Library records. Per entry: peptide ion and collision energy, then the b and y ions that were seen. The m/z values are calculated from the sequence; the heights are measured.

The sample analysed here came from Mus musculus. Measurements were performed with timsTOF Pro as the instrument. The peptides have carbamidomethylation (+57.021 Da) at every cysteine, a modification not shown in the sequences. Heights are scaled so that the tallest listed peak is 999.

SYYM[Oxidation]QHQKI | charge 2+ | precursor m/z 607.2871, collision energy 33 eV
388.255|292 [y3]
414.166|621 [b3]
525.314|621 [y4]
653.373|999 [y5]
800.408|914 [y6]
826.319|524 [b6]
963.472|317 [y7]

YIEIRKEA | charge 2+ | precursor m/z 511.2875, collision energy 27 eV
406.197|244 [b3]
503.294|89 [y4]
519.281|162 [b4]
616.378|305 [y5]
745.420|999 [y6]
803.477|256 [b6]
858.504|349 [y7]

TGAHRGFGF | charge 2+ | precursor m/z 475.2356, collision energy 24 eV
367.172|523 [b4]
427.198|552 [y4]
523.274|352 [b5]
580.295|533 [b6]
583.299|856 [y5]
720.358|999 [y6]
727.363|314 [b7]
784.385|580 [b8]
791.395|533 [y7]
848.416|504 [y8]

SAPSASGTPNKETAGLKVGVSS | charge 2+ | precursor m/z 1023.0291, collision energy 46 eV
448.240|443 [y5]
576.335|999 [y6]
659.299|443 [b8]
918.525|771 [y10]
1047.568|114 [y11]

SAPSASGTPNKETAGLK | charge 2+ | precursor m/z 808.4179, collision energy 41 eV
317.218|793 [y3]
343.161|940 [b4]
388.255|999 [y4]
414.198|749 [b5]
489.303|705 [y5]
501.230|808 [b6]
558.252|617 [b7]
659.299|279 [b8]
746.441|632 [y7]
957.536|823 [y9]
1058.584|646 [y10]

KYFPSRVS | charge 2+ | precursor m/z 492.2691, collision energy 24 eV
439.234|92 [b3]
448.251|219 [y4]
545.304|999 [y5]
623.319|112 [b5]
692.373|606 [y6]
855.436|479 [y7]

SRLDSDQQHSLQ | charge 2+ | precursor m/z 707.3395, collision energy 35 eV
347.193|402 [y3]
472.251|791 [b4]
484.251|618 [y4]
559.283|618 [b5]
612.310|513 [y5]
674.310|833 [b6]
740.369|312 [y6]
802.369|395 [b7]
855.396|278 [y7]
930.428|999 [b8]
942.428|340 [y8]
1057.454|194 [y9]
1067.486|326 [b9]

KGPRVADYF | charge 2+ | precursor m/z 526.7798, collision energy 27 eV
515.214|629 [y4]
538.346|240 [b5]
609.383|390 [b6]
724.410|999 [b7]
770.383|579 [y6]
867.436|360 [y7]
887.473|559 [b8]
924.457|879 [y8]

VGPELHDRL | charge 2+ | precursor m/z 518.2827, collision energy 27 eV
383.193|126 [b4]
403.230|226 [y3]
496.277|226 [b5]
540.289|999 [y4]
633.336|135 [b6]
653.373|716 [y5]
748.362|114 [b7]
782.416|388 [y6]
879.468|205 [y7]
936.490|280 [y8]

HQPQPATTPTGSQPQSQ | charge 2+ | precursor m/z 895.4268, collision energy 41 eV
362.167|583 [y3]
459.220|643 [y4]
491.236|469 [b4]
587.278|250 [y5]
588.289|371 [b5]
659.326|583 [b6]
674.310|303 [y6]
731.332|227 [y7]
760.374|999 [b7]
832.380|734 [y8]
861.421|961 [b8]
929.432|439 [y9]
1030.480|272 [y10]
1059.522|265 [b10]

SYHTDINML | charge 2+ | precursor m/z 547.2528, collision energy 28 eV
388.162|633 [b3]
489.209|367 [b4]
604.236|999 [b5]
717.320|826 [b6]
831.363|978 [b7]
962.404|633 [b8]

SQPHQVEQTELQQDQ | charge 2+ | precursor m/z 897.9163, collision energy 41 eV
390.162|999 [y3]
450.210|401 [b4]
518.221|474 [y4]
578.268|367 [b5]
631.305|339 [y5]
677.337|361 [b6]
760.347|51 [y6]
806.379|51 [b7]
861.395|113 [y7]
934.438|56 [b8]
989.453|333 [y8]
1035.485|68 [b9]